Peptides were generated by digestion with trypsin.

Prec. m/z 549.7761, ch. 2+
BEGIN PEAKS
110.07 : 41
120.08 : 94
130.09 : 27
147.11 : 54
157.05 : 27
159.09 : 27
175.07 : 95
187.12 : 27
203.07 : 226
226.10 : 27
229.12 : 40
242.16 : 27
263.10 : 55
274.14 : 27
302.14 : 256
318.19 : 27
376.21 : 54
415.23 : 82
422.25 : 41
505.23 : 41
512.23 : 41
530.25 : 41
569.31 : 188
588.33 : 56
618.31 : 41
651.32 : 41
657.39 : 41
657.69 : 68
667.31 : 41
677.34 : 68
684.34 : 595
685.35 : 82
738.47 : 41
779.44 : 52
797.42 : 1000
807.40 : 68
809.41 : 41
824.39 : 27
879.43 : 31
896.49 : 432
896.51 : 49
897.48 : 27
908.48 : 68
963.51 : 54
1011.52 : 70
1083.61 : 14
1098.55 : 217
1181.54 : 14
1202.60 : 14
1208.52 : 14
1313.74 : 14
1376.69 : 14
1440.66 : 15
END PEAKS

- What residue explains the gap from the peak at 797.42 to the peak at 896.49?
  A residue mass of 99.07, that of valine (V), matches the observed gap of 99.07.

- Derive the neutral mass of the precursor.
  The m/z less the proton mass (1.00728), all multiplied by 2, is 1097.538 Da.

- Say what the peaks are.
  - 422.25: y3
- 569.31: y4
- 684.34: y5
- 797.42: y6
- 896.49: y7
- 1011.52: y8
- 203.07: b2
- 302.14: b3
- 415.23: b4
- 530.25: b5
- 824.39: b7
- 130.09: y1-17
- 667.31: y5-17
- 512.23: b5-18
- 175.07: a2
- 274.14: a3
- 1098.55: p
- 120.08: immonium F

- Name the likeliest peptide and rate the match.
  #1 SDVLDFFQK, secure

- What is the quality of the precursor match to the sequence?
  The theoretical value, m/z 549.7769, yields a relative error of -1.5 ppm.

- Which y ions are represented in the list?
  y3, y4, y5, y6, y7 and y8.

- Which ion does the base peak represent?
  m/z 797.42 is identified as y6, representing the last 6 residues (LDFFQK), charge 1+.

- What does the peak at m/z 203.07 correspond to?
  Ion: b2. m/z: 203.07. Corresponds to the first 2 residues (SD), charge 1+.